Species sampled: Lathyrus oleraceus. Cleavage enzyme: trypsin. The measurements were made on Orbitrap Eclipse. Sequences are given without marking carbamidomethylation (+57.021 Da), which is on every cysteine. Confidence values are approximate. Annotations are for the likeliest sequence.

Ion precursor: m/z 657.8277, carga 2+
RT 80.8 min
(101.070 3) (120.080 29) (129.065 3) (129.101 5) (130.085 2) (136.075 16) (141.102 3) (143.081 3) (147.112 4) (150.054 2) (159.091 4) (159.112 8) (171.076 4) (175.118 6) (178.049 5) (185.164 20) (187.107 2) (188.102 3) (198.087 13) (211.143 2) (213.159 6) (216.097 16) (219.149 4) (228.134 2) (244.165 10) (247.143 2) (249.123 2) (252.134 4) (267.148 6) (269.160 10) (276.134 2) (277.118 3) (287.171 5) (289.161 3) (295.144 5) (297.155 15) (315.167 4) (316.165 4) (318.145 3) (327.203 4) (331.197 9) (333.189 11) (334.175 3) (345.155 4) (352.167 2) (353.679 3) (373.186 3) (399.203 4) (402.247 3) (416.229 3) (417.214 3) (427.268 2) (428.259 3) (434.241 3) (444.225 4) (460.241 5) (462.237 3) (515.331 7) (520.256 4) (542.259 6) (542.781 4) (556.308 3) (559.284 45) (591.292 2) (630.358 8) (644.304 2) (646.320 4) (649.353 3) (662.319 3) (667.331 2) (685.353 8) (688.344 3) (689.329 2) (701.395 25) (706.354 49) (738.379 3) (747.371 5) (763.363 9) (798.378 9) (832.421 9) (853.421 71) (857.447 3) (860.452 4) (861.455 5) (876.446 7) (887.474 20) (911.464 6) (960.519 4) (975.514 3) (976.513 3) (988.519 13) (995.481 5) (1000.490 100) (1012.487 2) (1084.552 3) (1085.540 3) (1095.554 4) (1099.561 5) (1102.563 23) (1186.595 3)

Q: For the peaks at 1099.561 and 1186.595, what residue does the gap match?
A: Gap: 87.034 | Match: serine (S) | Residue mass: 87.032

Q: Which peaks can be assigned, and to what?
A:
175.118: y1 +R
333.189: y3 +GT
559.284: y5 +PE
706.354: y6 +F
353.679: y6++
1000.490: y8 +FF
1099.561: y9 +V
1186.595: y10 +S
129.065: b2 +GA
216.097: b3 +S
315.167: b4 +V
462.237: b5 +F
853.421: b8 +FFP
316.165: y3-NH3
542.259: y5-NH3
688.344: y6-H2O
689.329: y6-NH3
198.087: b3-H2O
297.155: b4-H2O
444.225: b5-H2O
591.292: b6-H2O
101.070: a2
188.102: a3
287.171: a4
434.241: a5
159.112: int. SV-CO
187.107: int. SV
219.149: int. VF-CO
247.143: int. VF
267.148: int. FF-CO
295.144: int. FF
334.175: int. SVF
120.080: Imm-F

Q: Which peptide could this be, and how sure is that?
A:
1. GASVFFFPEGTR [firm, 99%]

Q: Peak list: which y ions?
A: y1, y3, y5, y6, y8, y9 and y10.

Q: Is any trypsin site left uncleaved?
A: The peptide contains none.

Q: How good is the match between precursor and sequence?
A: With a calculated m/z of 657.8275, the error comes to +0.3 ppm.